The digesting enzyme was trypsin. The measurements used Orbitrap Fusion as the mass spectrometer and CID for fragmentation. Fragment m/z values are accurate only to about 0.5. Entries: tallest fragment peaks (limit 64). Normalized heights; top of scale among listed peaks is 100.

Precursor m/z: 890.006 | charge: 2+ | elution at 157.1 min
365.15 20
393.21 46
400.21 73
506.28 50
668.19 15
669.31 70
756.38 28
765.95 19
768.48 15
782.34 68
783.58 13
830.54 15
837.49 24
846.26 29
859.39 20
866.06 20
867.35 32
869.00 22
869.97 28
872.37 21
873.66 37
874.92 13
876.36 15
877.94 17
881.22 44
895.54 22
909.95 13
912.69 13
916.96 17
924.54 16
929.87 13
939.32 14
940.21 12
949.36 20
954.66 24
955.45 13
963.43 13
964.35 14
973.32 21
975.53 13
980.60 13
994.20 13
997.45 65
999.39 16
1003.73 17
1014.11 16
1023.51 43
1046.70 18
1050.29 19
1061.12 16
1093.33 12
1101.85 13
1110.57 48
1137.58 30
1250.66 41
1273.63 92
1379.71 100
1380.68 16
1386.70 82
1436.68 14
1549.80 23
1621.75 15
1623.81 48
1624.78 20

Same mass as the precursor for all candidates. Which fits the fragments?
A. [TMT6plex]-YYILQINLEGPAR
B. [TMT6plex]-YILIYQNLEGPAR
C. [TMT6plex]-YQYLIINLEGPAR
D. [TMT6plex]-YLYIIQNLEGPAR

Choice D, [TMT6plex]-YLYIIQNLEGPAR. How many b and y ions does each candidate match? 14 for A, 12 for B, 10 for C and 16 for D.

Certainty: 0.99
Peak labels: 1379.71 [b9] | 1273.63 [y11] | 1386.70 [y12] | 400.21 [y4] | 669.31 [b3] | 782.34 [b4] | 997.45 [y9] | 506.28 [b2] | 1110.57 [y10] | 393.21 [b1] | 881.22 [parent-H2O++] | 1023.51 [b6] | 1250.66 [b8] | 1137.58 [b7] | 756.38 [y7] | 895.54 [b5] | 365.15 [a1] | 1380.68 [b9 isotope] | 1436.68 [b10]